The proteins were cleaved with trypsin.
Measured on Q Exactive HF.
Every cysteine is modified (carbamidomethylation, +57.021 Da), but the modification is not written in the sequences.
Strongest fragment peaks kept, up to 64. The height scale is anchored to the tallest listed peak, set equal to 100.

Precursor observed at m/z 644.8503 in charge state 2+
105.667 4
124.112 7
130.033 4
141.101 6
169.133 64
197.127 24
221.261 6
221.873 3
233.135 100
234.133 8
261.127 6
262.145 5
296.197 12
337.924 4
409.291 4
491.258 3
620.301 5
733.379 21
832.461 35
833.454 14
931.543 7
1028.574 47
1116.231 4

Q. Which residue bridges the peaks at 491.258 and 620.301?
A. Gap 129.043: glutamate (E), residue mass 129.043.

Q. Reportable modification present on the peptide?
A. Yes, it has oxidation on M1.

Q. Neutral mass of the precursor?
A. 1287.686 Da, calculated as (m/z − 1.00728) × 2.

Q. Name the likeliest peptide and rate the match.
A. {"M[Oxidation]IPVVIEQTSR": "secure, 99%"}

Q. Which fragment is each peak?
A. 197.127 -> b2-CH4SO+, 233.135 -> a2+, 261.127 -> b2+, 296.197 -> internal PVV, 491.258 -> y4+, 620.301 -> y5+, 733.379 -> y6+, 1028.574 -> y9+

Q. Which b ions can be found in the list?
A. b2.

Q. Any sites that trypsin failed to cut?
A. None were missed.

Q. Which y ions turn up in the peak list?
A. y4, y5, y6 and y9.

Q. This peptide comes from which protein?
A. ATP-dependent Clp protease proteolytic subunit (clpP, Q04LF4, Streptococcus pneumoniae), residues 1 to 11.